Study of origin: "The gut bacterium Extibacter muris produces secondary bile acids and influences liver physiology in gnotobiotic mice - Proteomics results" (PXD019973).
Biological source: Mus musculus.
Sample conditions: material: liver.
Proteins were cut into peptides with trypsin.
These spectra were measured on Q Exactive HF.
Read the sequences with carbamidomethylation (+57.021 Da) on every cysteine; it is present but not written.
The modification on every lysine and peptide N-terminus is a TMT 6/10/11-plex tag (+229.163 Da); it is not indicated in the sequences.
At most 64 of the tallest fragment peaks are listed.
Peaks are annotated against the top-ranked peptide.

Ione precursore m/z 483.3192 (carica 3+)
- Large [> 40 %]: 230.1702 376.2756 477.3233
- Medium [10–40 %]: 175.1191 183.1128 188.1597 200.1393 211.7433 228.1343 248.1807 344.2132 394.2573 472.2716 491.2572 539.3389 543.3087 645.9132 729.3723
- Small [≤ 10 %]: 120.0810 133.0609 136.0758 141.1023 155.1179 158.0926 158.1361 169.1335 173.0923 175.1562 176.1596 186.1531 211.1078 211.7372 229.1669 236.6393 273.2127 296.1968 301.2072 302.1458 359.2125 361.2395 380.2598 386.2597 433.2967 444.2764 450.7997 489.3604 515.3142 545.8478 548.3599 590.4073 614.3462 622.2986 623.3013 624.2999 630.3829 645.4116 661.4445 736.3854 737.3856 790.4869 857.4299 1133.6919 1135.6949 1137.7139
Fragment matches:
| m/z | ion |
|---|---|
| 376.28 | y1 +K |
| 477.32 | y2 +T |
| 548.36 | y3 +A |
| 661.44 | y4 +L |
| 790.49 | y5 +E |
| 301.21 | b1 +A |
| 394.26 | b3++ +KE |
| 450.80 | b4++ +L |
| 273.21 | a1 |
| 230.17 | cleaved tag |
Peptide: AKELATK
How sure: almost certain, 99%
PTMs: only the fixed ones; Elemental formula: C57[13C]12H121N12[15N]3O17; Precursor mass error: -1.4 ppm; Share of listed intensity explained: 36%; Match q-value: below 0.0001; From protein: Large ribosomal subunit protein eL8 (Rpl7a, P12970); Position in protein: 258-264; Organism: Mus musculus; Observed mass: 1446.936 Da; Order not shown by the fragments: none